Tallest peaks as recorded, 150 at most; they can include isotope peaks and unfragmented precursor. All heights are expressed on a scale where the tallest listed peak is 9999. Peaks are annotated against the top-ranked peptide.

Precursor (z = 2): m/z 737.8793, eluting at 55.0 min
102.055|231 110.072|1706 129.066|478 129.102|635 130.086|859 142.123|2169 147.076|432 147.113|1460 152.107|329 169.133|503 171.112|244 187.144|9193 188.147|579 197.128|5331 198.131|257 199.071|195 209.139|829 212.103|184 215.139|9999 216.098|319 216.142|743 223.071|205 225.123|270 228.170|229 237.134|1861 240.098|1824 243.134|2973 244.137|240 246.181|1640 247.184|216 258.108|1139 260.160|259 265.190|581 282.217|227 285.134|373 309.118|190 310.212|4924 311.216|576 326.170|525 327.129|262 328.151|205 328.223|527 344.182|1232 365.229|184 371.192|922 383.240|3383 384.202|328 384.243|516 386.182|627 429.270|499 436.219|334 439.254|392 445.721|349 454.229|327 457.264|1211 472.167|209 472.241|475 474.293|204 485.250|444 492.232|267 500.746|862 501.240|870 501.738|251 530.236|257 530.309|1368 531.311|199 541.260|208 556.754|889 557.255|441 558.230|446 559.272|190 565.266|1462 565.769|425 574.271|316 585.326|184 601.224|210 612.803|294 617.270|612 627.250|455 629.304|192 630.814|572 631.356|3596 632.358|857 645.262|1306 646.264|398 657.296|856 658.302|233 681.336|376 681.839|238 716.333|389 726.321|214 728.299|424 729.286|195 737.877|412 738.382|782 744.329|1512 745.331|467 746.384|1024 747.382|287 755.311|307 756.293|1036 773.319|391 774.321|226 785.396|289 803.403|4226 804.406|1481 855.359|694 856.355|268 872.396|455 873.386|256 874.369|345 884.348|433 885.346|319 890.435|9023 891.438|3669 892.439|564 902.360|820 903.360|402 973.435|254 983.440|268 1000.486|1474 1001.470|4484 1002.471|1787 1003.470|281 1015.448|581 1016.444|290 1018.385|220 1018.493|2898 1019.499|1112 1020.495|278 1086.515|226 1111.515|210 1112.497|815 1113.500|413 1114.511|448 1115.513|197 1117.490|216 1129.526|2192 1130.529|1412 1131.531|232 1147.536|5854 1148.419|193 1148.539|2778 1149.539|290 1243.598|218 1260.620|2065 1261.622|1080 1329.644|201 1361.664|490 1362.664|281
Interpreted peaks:
147.113 y1 +K
246.181 y2 +V
383.240 y3 +H
530.309 y4 +F
631.356 y5 +T
746.384 y6 +D
803.403 y7 +G
890.435 y8 +S
445.721 y8++
1018.493 y9 +Q
1147.536 y10 +E
574.271 y10++
1260.620 y11 +I
630.814 y11++
1361.664 y12 +T
681.336 y12++
215.139 b2 +IT
328.223 b3 +I
457.264 b4 +E
585.326 b5 +Q
129.102 y1-H2O
130.086 y1-NH3
228.170 y2-H2O
365.229 y3-H2O
785.396 y7-H2O
1000.486 y9-H2O
1001.470 y9-NH3
500.746 y9-H2O++
501.240 y9-NH3++
1129.526 y10-H2O
565.266 y10-H2O++
1243.598 y11-NH3
197.128 b2-H2O
310.212 b3-H2O
439.254 b4-H2O
187.144 a2
429.270 a4
737.877 prec++
209.139 internal-HV-CO
216.098 internal-QS
225.123 internal-IE-H2O
237.134 internal-HV
240.098 internal-EQ-H2O
243.134 internal-IE
258.108 internal-EQ
285.134 internal-FH
326.170 internal-TIE-H2O
344.182 internal-TIE
371.192 internal-IEQ
384.202 internal-FHV
386.182 internal-TFH
472.241 internal-TIEQ
485.250 internal-TFHV
102.055 imm. E
110.072 imm. H
188.147 a2 M+1
198.131 b2-H2O M+1
216.142 b2 M+1
244.137 internal-IE M+1
247.184 y2 M+1
311.216 b3-H2O M+1
384.243 y3 M+1
501.738 y9-NH3++ M+1
531.311 y4 M+1
565.769 y10-H2O++ M+1
632.358 y5 M+1
681.839 y12++ M+1
747.382 y6 M+1
804.406 y7 M+1
891.438 y8 M+1
892.439 y8 M+2
1002.471 y9-NH3 M+1
1003.470 y9-NH3 M+2
1019.499 y9 M+1
1020.495 y9 M+2
1130.529 y10-H2O M+1
1131.531 y10-H2O M+2
1148.539 y10 M+1
1149.539 y10 M+2
1261.622 y11 M+1
1362.664 y12 M+1
Best match: ITIEQSGDTFHVK (confident)
Share of listed intensity explained: 81%
Cleavages seen: 12 of 12
Protein match: Cellular retinoic acid-binding protein 1 (IGFBP, W8FWJ4)
Species: Dicentrarchus labrax
Stretches of unproven order: none

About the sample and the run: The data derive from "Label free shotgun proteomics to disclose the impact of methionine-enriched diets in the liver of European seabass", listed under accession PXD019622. Sample source (organism): Dicentrarchus labrax. European seabass juveniles were fed plant-based diets with four dietary methionine levels (0.77%, 1%, 1.36% and 1.66% w/w; 1% is the reference diet) for 85 days in triplicate tanks. Liver proteomes of three fish per tank (nine per diet) were compared by label-free shotgun proteomics to assess the hepatic response to methionine supplementation. Conditions of this sample: material: liver; time: 85 days of feeding. Digested with trypsin. Instrument: Q Exactive.